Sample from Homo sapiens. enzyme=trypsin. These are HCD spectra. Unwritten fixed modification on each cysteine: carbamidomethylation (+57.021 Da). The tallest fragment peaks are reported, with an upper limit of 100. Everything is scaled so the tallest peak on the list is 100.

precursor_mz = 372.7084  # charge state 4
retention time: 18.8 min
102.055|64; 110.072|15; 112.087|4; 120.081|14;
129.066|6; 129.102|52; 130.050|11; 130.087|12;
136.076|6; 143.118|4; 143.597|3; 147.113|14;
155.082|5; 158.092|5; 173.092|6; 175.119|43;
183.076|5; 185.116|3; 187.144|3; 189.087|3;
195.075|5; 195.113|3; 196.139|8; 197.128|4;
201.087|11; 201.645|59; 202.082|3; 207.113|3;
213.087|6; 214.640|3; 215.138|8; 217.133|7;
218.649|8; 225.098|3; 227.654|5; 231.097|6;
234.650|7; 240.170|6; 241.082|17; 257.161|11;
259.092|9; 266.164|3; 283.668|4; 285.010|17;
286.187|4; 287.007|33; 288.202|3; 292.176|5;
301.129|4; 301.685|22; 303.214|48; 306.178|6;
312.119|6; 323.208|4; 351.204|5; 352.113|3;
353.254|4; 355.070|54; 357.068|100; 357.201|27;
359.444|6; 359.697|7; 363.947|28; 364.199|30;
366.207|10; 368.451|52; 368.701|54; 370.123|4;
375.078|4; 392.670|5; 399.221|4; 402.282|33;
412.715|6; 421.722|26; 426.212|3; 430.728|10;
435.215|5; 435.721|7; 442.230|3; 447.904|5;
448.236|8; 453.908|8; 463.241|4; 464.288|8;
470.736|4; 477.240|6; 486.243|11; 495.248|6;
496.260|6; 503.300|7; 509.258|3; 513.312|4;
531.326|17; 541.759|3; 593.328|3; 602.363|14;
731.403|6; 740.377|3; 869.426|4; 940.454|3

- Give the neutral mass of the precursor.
  1486.804 Da [(m/z − 1.00728) × 4].

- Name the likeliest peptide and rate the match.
  1. KKLEEEEAEVKR (confidence 0.99)

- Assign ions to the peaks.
  y1 175.12; y2 303.21; y3 402.28; y3++ 201.65; y4 531.33; y4++ 266.16; y5 602.36; y5++ 301.69; y6 731.40; y6++ 366.21; y7++ 430.73; y8++ 495.25; y11+++ 453.91; b2++ 129.10; y1-NH3 158.09; y2-NH3 286.19; y2-NH3++ 143.60; y4-H2O 513.31; y4-H2O++ 257.16; y6-H2O++ 357.20; y7-H2O++ 421.72; y8-H2O++ 486.24; b2-NH3 240.17; b3-NH3 353.25; b6-NH3 740.38; b7-NH3 869.43; b7-NH3++ 435.22; b8-NH3 940.45; b8-NH3++ 470.74; parent-NH3++++ 368.45; int. EA-CO 173.09; int. EA-H2O 183.08; int. EA 201.09; int. EE-CO 231.10; int. EE-H2O 241.08; int. EE 259.09; E immonium 102.06; R-NH3 immonium 112.09; parent-NH3++++ isotope 368.70

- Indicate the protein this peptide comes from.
  Bromodomain-containing protein 8 (BRD8, Q9H0E9), residues 149 to 160.

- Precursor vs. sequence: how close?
  The expected m/z is 372.7071, making the error +3.6 ppm.

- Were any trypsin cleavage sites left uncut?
  3: after K1, K2 and K11.